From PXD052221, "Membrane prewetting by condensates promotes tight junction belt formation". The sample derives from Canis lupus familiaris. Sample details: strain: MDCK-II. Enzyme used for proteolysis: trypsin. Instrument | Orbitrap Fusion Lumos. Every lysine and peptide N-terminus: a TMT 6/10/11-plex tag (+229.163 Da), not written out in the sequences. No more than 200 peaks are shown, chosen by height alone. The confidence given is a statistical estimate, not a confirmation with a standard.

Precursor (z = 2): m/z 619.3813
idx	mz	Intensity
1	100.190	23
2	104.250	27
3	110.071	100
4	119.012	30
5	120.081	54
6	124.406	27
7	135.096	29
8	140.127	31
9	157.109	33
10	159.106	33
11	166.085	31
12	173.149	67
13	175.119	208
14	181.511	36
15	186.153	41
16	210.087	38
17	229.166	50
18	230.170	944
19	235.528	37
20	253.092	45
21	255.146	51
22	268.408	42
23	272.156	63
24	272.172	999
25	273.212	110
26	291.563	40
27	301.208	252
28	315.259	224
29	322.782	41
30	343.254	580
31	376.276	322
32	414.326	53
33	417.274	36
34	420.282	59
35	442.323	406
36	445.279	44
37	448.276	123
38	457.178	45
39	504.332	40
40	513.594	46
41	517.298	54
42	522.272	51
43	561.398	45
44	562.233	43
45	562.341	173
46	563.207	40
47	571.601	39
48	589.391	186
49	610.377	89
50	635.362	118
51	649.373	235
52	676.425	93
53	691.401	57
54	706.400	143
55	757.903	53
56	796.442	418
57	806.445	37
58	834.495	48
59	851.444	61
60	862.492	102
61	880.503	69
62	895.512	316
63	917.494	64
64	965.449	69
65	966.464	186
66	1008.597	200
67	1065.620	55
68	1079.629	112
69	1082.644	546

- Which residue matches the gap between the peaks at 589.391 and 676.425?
  They sit 87.034 apart, and that matches serine (S) (residue mass 87.032).

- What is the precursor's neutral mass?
  A neutral mass of 1236.748 Da follows from (m/z − 1.00728) × 2.

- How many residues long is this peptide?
  Peptide length = 7 residues.

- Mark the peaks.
  F immonium (120.081), whole tag (230.170), a1 (315.259), b1 (343.254), y1 (376.276), a2 (414.326), b2 (442.323), a3 (561.398), y3 (562.341), b3 (589.391), p-H2O++ (610.377), y4 (649.373), b4 (676.425), y5 (796.442), a6 (834.495), b6 (862.492), y6 (895.512)

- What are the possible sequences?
  LVFSGEK (95%)

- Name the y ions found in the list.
  y1, y3, y4, y5 and y6.

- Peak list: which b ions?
  b1, b2, b3, b4 and b6.

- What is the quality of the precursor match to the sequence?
  Theory gives m/z 619.3815; the error is then -0.3 ppm.